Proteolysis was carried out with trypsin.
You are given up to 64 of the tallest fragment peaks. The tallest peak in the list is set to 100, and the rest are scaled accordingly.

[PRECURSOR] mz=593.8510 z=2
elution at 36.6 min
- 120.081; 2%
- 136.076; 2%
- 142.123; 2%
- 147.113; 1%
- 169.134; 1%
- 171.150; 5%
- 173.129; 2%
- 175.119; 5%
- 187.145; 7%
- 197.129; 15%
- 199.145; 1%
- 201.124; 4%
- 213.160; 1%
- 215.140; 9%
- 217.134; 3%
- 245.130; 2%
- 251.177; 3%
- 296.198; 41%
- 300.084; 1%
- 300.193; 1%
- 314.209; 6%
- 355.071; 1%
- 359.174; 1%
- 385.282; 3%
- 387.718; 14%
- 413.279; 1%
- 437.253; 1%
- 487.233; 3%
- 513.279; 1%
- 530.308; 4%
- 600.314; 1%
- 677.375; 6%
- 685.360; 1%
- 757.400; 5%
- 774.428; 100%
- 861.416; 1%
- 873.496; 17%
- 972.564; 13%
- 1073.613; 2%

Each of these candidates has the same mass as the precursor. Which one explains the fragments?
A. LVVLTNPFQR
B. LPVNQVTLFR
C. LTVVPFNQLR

LTVVPFNQLR, listed as C.

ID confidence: 99%
Peaks accounted for:
- y1 +R, 175.119
- y4 +NQL, 530.308
- y5 +F, 677.375
- y6 +P, 774.428
- y6++, 387.718
- y7 +V, 873.496
- y7++, 437.253
- y8 +V, 972.564
- y9 +T, 1073.613
- b2 +LT, 215.140
- b3 +V, 314.209
- b4 +V, 413.279
- y4-NH3, 513.279
- y6-NH3, 757.400
- b2-H2O, 197.129
- b3-H2O, 296.198
- a2, 187.145
- a4, 385.282
- int VV-CO, 171.150
- int TV-CO, 173.129
- int VV, 199.145
- int TV, 201.124
- int PF-CO, 217.134
- int PF, 245.130
- int TVV, 300.193
- int PFN, 359.174
- int PFNQ, 487.233
- int PFNQL, 600.314
- Imm-F, 120.081